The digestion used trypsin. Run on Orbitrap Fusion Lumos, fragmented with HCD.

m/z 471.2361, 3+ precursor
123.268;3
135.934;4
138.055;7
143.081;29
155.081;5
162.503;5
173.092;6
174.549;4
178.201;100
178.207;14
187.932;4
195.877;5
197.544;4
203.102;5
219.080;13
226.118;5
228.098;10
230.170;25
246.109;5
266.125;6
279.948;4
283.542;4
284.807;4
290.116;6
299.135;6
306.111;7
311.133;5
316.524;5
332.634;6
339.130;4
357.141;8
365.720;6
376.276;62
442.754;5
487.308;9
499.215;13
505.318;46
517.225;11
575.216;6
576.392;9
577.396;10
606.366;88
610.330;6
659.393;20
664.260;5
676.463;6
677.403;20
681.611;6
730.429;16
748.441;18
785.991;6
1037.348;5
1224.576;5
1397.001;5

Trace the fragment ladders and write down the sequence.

A precursor at m/z 471.2361 with charge 3+ means a neutral mass of 1410.686 Da.

y fragments, read from the C-terminus, starting with one water and one proton (19.018):
y1 376.276: +357.258 = K(+229.16)
y2 505.318: +129.042 = E
y3 606.366: +101.048 = T
y4 677.403: +71.037 = A
y5 748.441: +71.038 = A
Difference between MH+ and the last y ion: 663.25 = a gap that this step does not resolve

b ladder, starting at 1.007 for a proton, read from the N-terminus:
b2 143.081: +142.074 = maybe A + A
b? 517.225: +374.144 = a gap that this step does not resolve
b? 664.260: +147.035 = M(+15.99)

So far the sequence reads [142.074 Da][374.144 Da]M(ox)AATEK(tmt), with masses in place of the unread parts.

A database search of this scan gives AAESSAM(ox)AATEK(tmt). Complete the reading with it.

The gap of 142.074 is AA, calculated 142.074.
The gap of 374.144 is ESSA, calculated 374.144.
The peptide's calculated mass is 1410.686 Da.

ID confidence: 99%
Marked peaks:
mz,ion
143.08,b2
155.08,internal AT-H2O
173.09,internal AT
219.08,internal AM(ox)
228.10,internal SSA-H2O
230.17,whole tag
246.11,internal SSA
290.12,internal AM(ox)A
306.11,internal SAM(ox)
365.72,y5-H2O++
376.28,y1
487.31,y2-H2O
499.22,b6-H2O
505.32,y2
517.23,b6
606.37,y3
659.39,y4-H2O
664.26,b7
677.40,y4
730.43,y5-H2O
748.44,y5